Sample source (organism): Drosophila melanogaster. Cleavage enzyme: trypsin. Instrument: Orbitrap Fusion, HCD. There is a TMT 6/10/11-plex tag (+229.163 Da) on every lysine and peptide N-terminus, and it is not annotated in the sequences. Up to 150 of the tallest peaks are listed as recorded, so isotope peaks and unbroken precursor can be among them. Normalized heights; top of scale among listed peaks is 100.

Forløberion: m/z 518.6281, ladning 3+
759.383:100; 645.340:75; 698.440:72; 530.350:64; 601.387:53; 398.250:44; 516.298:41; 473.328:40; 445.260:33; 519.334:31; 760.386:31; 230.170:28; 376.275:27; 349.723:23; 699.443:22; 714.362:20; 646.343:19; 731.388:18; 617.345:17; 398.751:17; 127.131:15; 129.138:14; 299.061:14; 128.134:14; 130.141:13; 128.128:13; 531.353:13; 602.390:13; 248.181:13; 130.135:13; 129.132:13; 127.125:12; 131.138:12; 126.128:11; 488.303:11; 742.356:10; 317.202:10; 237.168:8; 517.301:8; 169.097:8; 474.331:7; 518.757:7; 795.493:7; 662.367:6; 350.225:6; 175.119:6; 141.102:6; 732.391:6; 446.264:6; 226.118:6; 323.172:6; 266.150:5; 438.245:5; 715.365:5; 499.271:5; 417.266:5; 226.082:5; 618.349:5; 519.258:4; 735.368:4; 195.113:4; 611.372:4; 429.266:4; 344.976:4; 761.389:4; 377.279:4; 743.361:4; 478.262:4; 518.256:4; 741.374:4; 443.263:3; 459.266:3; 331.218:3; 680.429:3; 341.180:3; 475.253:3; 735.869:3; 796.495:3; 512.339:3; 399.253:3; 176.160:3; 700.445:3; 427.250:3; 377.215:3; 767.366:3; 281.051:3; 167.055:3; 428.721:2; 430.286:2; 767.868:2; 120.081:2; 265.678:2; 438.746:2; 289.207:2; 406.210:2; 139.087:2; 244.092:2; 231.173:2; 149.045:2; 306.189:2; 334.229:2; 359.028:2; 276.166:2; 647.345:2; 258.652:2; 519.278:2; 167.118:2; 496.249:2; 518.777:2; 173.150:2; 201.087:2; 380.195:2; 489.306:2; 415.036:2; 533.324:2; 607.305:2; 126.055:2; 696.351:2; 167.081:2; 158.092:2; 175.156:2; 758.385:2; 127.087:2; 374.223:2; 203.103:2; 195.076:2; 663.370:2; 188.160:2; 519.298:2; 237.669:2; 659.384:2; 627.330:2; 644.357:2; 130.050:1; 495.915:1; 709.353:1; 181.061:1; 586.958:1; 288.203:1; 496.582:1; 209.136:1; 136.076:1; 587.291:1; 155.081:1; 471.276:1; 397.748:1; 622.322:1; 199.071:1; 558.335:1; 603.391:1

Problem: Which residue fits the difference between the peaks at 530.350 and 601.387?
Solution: Measured gap 71.037 versus residue mass 71.037: a match to alanine (A).

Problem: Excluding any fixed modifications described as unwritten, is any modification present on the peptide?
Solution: No.

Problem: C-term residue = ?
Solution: K, lysine.

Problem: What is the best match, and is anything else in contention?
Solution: SQAENPPAGPK (0.99)

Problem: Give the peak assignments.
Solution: reporter = 126.13, int. GP-CO = 127.09, reporter = 127.13, reporter = 127.13, reporter = 128.13, reporter = 128.13, reporter = 129.13, reporter = 129.14, reporter = 130.14, reporter = 130.14, reporter = 131.14, int. PA-CO = 141.10, int. GP = 155.08, int. PP-CO = 167.12, int. PA = 169.10, int. PP = 195.11, int. AE = 201.09, int. EN-H2O = 226.08, int. PAG = 226.12, intact tag = 230.17, intact tag isotope = 231.17, y2++ = 237.17, y2++ isotope = 237.67, int. EN = 244.09, y3++ = 265.68, int. PPA = 266.15, a1 = 289.21, b1 = 317.20, int. PPAG = 323.17, y5++ = 349.72, y5++ isotope = 350.23, y1 = 376.28, y1 isotope = 377.28, int. NPPA = 380.20, y6++ = 398.25, y6++ isotope = 398.75, y6++ 2nd isotope = 399.25, a2 = 417.27, b2-H2O = 427.25, b2 = 445.26, b2 isotope = 446.26, y2 = 473.33, y2 isotope = 474.33, a3 = 488.30, a3 isotope = 489.31, b3-NH3 = 499.27, y3-H2O = 512.34, b3 = 516.30, b3 isotope = 517.30, y3 = 530.35, y3 isotope = 531.35, y4 = 601.39, y4 isotope = 602.39, y4 2nd isotope = 603.39, a4 = 617.35, a4 isotope = 618.35, b4-H2O = 627.33, b4 = 645.34, b4 isotope = 646.34, b4 2nd isotope = 647.35, y5 = 698.44, y5 isotope = 699.44, y5 2nd isotope = 700.45, a5 = 731.39, a5 isotope = 732.39, b5-H2O = 741.37, b5-NH3 = 742.36, b5-NH3 isotope = 743.36, b5 = 759.38, b5 isotope = 760.39, b5 2nd isotope = 761.39, y6 = 795.49, y6 isotope = 796.50